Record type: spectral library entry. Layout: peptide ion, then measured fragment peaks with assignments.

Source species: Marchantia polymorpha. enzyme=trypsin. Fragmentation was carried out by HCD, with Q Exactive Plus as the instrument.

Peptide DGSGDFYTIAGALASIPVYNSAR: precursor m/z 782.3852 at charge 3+
(101.071, 1)[internal AG-CO] (120.081, 4)[imm. F] (129.066, 2)[internal AG] (129.102, 2) (136.076, 3)[imm. Y] (140.954, 1) (147.113, 2) (159.091, 4) (169.099, 1) (169.133, 5)[internal PV-CO]
(173.128, 2) (175.118, 5)[y1] (193.096, 1) (197.128, 4)[internal PV] (227.100, 1) (242.150, 2)[internal IAG] (254.149, 7) (298.139, 1) (313.186, 1)[internal IAGA] (403.711, 16)[y7++]
(432.135, 2)[b5] (447.232, 1)[y4] (478.704, 2) (514.222, 3) (542.732, 9) (578.250, 7) (579.201, 2)[b6] (580.349, 1) (610.298, 8)[y5] (618.320, 2)
(634.795, 2) (670.304, 2) (697.307, 1) (709.354, 4)[y6] (724.258, 2)[b7-H2O] (742.269, 2)[b7] (764.389, 1) (788.409, 2)[y7-H2O] (789.391, 3)[y7-NH3] (806.414, 100)[y7]
(825.296, 2)[b8-H2O] (843.313, 3)[b8] (905.482, 2) (919.491, 6)[y8] (938.381, 5)[b9-H2O] (939.399, 2) (956.398, 3)[b9] (1004.515, 2) (1005.493, 2) (1006.532, 11)[y9]
(1007.523, 4) (1009.419, 4)[b10-H2O] (1027.439, 2)[b10] (1066.433, 3)[b11-H2O] (1077.564, 8)[y10] (1084.450, 5)[b11] (1137.496, 6)[b12-H2O] (1155.493, 15)[b12] (1190.591, 3) (1191.572, 2)
(1268.572, 3)[b13] (1408.627, 2)[b15-H2O] (1663.072, 1) (1896.628, 2)
ID confidence: confident, 99%

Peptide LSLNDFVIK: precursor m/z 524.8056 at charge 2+
(103.947, 5) (120.081, 8)[imm. F] (125.107, 6) (128.106, 4) (129.102, 10)[y1-H2O] (130.086, 15)[y1-NH3] (147.112, 25)[y1] (155.117, 11) (173.128, 92)[a2] (183.112, 8)[b2-H2O]
(201.123, 56)[b2] (211.106, 2) (228.134, 4)[internal LN] (230.076, 5)[internal ND] (242.186, 3)[y2-H2O] (247.143, 5)[internal FV] (260.196, 26)[y2] (263.102, 5)[internal DF] (296.195, 9)[b3-H2O] (343.160, 7)[internal LND]
(359.264, 15)[y3] (362.169, 9)[internal DFV] (377.143, 21)[internal NDF] (412.180, 4) (424.747, 3)[y7++] (430.192, 7)[internal SLND] (440.175, 3) (445.209, 3) (448.215, 3) (459.184, 3)
(462.235, 4) (475.251, 2)[internal DFVI] (476.211, 22)[internal NDFV] (490.226, 8)[internal LNDF] (506.333, 22)[y4] (542.224, 3) (544.270, 4) (549.259, 3) (559.246, 7) (560.239, 4)
(561.301, 5) (572.269, 4) (577.259, 7) (589.294, 13) (621.361, 18)[y5] (641.288, 4) (645.317, 2) (648.331, 3) (658.319, 10) (659.306, 5)
(673.323, 3)[b6-NH3] (676.322, 7) (718.369, 7)[y6-NH3] (735.401, 64)[y6] (764.414, 2) (771.397, 2)[b7-H2O] (789.411, 5)[b7] (848.484, 82)[y7] (848.650, 3) (859.454, 2)
(917.501, 9)[y8-H2O] (918.491, 5)[y8-NH3] (935.516, 100)[y8] (945.497, 7)
ID confidence: confident, 99%